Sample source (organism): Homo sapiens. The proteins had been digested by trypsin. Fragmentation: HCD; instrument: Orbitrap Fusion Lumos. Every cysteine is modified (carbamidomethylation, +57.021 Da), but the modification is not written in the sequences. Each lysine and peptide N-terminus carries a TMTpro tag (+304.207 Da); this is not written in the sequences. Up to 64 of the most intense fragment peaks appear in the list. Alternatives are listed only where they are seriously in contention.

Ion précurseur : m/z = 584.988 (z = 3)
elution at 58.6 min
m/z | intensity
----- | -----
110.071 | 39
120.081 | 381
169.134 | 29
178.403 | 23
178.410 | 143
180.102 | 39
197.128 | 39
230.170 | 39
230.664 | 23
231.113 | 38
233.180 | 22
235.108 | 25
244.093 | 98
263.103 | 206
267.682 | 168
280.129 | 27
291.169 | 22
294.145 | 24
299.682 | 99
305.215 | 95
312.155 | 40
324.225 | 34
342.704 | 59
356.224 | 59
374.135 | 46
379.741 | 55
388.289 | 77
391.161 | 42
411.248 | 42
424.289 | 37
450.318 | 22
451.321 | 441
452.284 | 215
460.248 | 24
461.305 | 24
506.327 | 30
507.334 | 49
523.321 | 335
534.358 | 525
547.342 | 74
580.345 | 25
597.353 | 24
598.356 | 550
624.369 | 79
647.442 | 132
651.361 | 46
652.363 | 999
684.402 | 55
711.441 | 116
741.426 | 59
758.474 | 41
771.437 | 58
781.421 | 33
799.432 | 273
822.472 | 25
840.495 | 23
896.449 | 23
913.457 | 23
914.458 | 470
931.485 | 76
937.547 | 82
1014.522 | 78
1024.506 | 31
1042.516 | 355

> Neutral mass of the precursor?
Evaluating 3 × (m/z − 1.00728) gives 1751.942 Da.

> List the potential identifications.
FAEFDQIM(+15.99)K
Confidence in the match: 99%

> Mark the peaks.
immonium F = 120.081, int(FD-CO) = 235.108, int(DQ) = 244.093, int(FD) = 263.103, y2-CH4SO++ = 267.682, y2-NH3++ = 291.169, y2++ = 299.682, whole tag = 305.215, y3-CH4SO++ = 324.225, y3++ = 356.224, int(FDQ) = 391.161, a1 = 424.289, y1 = 451.321, b1 = 452.284, b2 = 523.321, y2-CH4SO = 534.358, y2-H2O = 580.345, y2 = 598.356, a3 = 624.369, y3-CH4SO = 647.442, b3 = 652.363, y3 = 711.441, a4 = 771.437, b4-H2O = 781.421, b4 = 799.432, y4-NH3 = 822.472, b5-H2O = 896.449, b5 = 914.458, a6 = 1014.522, b6-H2O = 1024.506, b6 = 1042.516

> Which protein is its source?
Unconventional myosin-VI (MYO6, Q9UM54), residues 763 to 771.

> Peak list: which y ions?
y1, y2 and y3.